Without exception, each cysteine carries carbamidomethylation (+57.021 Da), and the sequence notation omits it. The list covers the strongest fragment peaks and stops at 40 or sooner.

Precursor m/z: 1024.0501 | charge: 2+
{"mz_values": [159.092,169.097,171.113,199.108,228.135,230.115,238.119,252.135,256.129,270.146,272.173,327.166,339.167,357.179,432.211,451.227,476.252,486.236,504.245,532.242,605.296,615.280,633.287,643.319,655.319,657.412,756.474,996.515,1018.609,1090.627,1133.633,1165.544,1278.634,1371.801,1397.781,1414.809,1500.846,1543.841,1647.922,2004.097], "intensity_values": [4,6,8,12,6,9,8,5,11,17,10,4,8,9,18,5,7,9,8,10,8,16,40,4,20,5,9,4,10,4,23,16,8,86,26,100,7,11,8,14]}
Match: TPASFEPAIDYVVTK(carb)IPR
Probability correct: 90%
PTMs: carbamylation on K15 | Chemical formula: C94H147N23O28 | Monoisotopic mass: 2046.0786 Da | Share of listed intensity explained: 63% | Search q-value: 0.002 | Source protein: Carbamoyl phosphate synthase large chain (carB, P38100) | Protein positions: 344-361
Ions assigned:
internal PA 169.097
a2 171.113
b2 199.108
internal PAS-H2O 238.119
b3-H2O 252.135
internal PAS 256.129
b3 270.146
y2 272.173
b4-H2O 339.167
b4 357.179
a5 476.252
b5-H2O 486.236
b5 504.245
internal PASFE 532.242
a6 605.296
b6-H2O 615.280
b6 633.287
y5 657.412
y6 756.474
y8 1018.609
y9 1133.633
y12-NH3 1397.781
y12 1414.809
y13 1543.841

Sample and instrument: The sample derives from Pseudomonas aeruginosa BWHPSA046. Peptides were produced with trypsin as the protease. The peptides were measured on Q Exactive Plus. Note that fragments of known charge are reported as if singly charged.